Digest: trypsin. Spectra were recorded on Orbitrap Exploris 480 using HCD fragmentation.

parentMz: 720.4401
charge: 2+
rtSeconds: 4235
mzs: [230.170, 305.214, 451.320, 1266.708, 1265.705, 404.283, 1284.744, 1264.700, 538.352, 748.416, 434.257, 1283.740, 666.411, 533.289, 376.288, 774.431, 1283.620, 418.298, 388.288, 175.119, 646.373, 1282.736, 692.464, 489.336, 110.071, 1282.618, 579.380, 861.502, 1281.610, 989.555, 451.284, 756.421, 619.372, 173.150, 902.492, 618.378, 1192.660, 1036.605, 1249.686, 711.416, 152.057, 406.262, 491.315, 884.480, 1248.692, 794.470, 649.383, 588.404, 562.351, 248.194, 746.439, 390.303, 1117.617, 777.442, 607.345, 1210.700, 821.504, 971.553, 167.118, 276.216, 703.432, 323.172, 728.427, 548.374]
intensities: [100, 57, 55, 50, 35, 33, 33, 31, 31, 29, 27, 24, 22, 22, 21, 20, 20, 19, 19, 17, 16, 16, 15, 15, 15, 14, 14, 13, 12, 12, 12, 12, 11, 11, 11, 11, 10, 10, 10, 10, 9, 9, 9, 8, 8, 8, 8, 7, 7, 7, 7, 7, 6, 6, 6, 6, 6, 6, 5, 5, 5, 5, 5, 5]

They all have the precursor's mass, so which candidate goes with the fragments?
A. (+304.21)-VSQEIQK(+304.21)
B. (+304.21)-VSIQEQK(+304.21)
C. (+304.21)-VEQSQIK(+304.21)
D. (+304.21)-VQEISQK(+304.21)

Candidate A.

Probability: 0.99
Annotated peaks:
cleaved tag	305.21
a(1)	376.29
b(1)	404.28
y(1)	451.32
b(2)	491.32
y(2)-NH3	562.35
y(2)	579.38
b(3)	619.37
y(3)	692.46
b(4)	748.42
y(4)	821.50
b(5)	861.50
b(6)-H2O	971.55
b(6)	989.56
y(6)	1036.61